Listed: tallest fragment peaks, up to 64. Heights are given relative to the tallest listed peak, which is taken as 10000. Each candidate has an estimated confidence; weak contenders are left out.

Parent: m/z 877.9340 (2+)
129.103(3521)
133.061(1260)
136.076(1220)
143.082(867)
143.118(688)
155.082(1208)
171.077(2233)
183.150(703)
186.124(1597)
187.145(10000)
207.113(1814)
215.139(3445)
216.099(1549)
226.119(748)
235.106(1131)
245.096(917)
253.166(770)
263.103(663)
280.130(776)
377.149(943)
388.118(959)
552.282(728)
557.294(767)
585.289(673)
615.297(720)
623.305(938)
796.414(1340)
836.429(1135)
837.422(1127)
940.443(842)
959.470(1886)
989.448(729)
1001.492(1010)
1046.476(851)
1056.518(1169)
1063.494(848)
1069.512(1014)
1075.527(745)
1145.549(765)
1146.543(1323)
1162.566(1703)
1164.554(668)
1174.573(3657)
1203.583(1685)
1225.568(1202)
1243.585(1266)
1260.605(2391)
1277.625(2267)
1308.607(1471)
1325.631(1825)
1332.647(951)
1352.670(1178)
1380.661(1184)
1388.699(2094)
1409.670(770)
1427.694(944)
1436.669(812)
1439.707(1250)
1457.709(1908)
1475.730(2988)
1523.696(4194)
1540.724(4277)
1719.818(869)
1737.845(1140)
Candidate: TLSQYSRYGFGKSFN [90%]
PTMs: none
Formula: C80H115N21O24
Calculated monoisotopic mass: 1753.8424 Da
Mass error: +6.3 ppm
Cleavages seen: 11 of 14
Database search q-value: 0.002
Species: Homo sapiens
Neutral mass: 1753.853 Da
Stretches of unproven order: T1-L2, S3-Q4, Y8-G9
Assignments: 133.061 is y1, 280.130 is y2, 552.282 is y5, 1075.527 is y9, 1162.566 is y10, 1325.631 is y11, 1540.724 is y13, 215.139 is b2, 836.429 is b7, 1056.518 is b9, 1203.583 is b10, 1260.605 is b11, 1388.699 is b12, 1475.730 is b13, 263.103 is y2-NH3, 1145.549 is y10-NH3, 1308.607 is y11-NH3, 1436.669 is y12-NH3, 1523.696 is y13-NH3, 1243.585 is b11-NH3, 1457.709 is b13-H2O, 187.145 is a2, 186.124 is internal GK, 216.099 is internal SQ, 136.076 is immonium Y

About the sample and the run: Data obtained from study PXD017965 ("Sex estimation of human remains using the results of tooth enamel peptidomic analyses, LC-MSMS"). This sample is of Homo sapiens origin. Sample conditions: material: tooth enamel (archaeological remains). Which protease was used? None; the peptides were measured undigested. Data acquired on Q Exactive.